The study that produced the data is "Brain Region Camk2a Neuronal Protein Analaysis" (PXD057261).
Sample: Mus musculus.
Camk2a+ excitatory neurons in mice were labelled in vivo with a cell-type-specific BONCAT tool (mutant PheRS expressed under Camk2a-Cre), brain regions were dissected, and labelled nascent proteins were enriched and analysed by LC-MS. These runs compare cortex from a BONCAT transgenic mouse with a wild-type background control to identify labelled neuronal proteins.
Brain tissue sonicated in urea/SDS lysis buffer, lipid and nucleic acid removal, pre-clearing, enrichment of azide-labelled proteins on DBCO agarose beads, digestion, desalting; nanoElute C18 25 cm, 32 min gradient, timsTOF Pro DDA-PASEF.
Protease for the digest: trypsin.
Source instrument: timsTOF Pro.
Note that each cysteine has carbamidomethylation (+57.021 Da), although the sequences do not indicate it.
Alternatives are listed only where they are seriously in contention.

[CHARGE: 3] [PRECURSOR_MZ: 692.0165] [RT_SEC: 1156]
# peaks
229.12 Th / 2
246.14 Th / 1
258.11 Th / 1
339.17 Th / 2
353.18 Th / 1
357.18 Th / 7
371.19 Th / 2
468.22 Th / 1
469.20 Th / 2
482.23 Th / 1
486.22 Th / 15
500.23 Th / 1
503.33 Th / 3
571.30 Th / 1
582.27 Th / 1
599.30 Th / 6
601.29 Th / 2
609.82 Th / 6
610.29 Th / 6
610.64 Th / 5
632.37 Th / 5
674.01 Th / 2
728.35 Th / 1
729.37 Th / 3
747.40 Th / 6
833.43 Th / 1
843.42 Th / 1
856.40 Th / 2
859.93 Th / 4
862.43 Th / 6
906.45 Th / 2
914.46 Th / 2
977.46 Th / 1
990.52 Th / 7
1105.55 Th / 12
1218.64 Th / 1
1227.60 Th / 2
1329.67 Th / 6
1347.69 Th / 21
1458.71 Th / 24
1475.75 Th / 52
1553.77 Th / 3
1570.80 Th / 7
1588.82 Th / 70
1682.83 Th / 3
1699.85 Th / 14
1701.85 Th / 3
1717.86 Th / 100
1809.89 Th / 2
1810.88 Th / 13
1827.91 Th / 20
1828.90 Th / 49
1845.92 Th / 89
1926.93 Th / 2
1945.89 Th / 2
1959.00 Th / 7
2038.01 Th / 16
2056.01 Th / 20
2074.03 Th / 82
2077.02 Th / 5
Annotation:
229.12,b2
258.11,internal QE
339.17,b3-H2O
353.18,internal IQE-H2O
357.18,b3
371.19,internal IQE
469.20,b4-NH3
486.22,b4
500.23,internal EIQE
503.33,y4
599.30,b5
609.82,y10^2
632.37,y5
729.37,y12-H2O^2
747.40,y6
856.40,b7
862.43,y7
914.46,y15-H2O^2
990.52,y8
1105.55,y9
1218.64,y10
1329.67,y11-H2O
1347.69,y11
1458.71,y12-NH3
1475.75,y12
1570.80,y13-H2O
1588.82,y13
1699.85,y14-H2O
1717.86,y14
1827.91,y15-H2O
1828.90,y15-NH3
1845.92,y15
1959.00,y16
2074.03,parent
Peptide call: (fo)-SIQEIQELDKDDESLRK
Confidence: moderate, 75%
Alternatives: S(fo)IQEIQELDKDDESLRK [very weak, 10%]
The fragments leave the site open.
Protein match: Rho GDP-dissociation inhibitor 1 (Arhgdia, Q99PT1) | Residues: 34-50 | Taxon: Mus musculus